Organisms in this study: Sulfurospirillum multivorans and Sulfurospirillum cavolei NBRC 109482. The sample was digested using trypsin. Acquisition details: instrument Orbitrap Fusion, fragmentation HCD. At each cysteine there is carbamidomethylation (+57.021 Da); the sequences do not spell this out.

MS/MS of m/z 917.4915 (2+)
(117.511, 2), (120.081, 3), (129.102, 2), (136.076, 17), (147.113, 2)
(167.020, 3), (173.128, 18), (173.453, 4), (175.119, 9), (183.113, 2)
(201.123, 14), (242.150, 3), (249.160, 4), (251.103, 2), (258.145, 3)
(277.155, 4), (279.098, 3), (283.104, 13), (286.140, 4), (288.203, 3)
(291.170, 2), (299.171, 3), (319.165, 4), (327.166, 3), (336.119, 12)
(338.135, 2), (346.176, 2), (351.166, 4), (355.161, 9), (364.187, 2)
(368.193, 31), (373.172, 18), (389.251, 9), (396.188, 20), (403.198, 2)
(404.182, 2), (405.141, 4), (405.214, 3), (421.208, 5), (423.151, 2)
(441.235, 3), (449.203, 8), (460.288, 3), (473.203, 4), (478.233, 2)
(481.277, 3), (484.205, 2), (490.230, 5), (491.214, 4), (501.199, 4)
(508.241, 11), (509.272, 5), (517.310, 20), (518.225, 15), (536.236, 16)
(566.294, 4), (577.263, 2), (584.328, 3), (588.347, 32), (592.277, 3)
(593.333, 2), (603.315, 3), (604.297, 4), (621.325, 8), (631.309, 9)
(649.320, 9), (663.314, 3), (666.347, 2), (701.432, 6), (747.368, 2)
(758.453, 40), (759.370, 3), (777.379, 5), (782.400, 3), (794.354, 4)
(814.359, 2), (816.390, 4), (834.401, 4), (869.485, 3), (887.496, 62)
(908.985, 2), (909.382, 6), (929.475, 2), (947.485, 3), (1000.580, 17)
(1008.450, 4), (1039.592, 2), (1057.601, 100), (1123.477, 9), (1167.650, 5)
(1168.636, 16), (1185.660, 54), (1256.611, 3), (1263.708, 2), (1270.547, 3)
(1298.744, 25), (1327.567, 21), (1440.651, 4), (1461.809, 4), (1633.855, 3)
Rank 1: SLGDYLQGIEGIAGATIR 99%
Modifications: none
Calculated mass: 1832.9632 Da
Cleavages seen: 16 of 17
Precursor neutral mass: 1832.968 Da
Peak annotations: immonium Y at 136.08 | a2 at 173.13 | y1 at 175.12 | b2-18 at 183.11 | b2 at 201.12 | int(LQ) at 242.15 | int(YL-28) at 249.16 | int(DY-28) at 251.10 | b3 at 258.15 | int(YL) at 277.16 | int(DY) at 279.10 | int(LGD) at 286.14 | y2 at 288.20 | int(LQG) at 299.17 | int(GDY) at 336.12 | b4-18 at 355.16 | b4 at 373.17 | y3 at 389.25 | int(YLQ) at 405.21 | int(LGDY) at 449.20 | y4 at 460.29 | a5 at 508.24 | y5 at 517.31 | b5-18 at 518.23 | b5 at 536.24 | y12-18^2 at 584.33 | y6 at 588.35 | y12^2 at 593.33 | a6 at 621.33 | b6-18 at 631.31 | b6 at 649.32 | y7 at 701.43 | y8 at 758.45 | b7-18 at 759.37 | b7 at 777.38 | b8-18 at 816.39 | b8 at 834.40 | y9-18 at 869.49 | y9 at 887.50 | parent-17^2 at 908.99 | b9-18 at 929.48 | b9 at 947.49 | y10 at 1000.58 | y11-18 at 1039.59 | y11 at 1057.60 | y12-18 at 1167.65 | y12-17 at 1168.64 | y12 at 1185.66 | y13 at 1298.74 | y14 at 1461.81 | y16 at 1633.86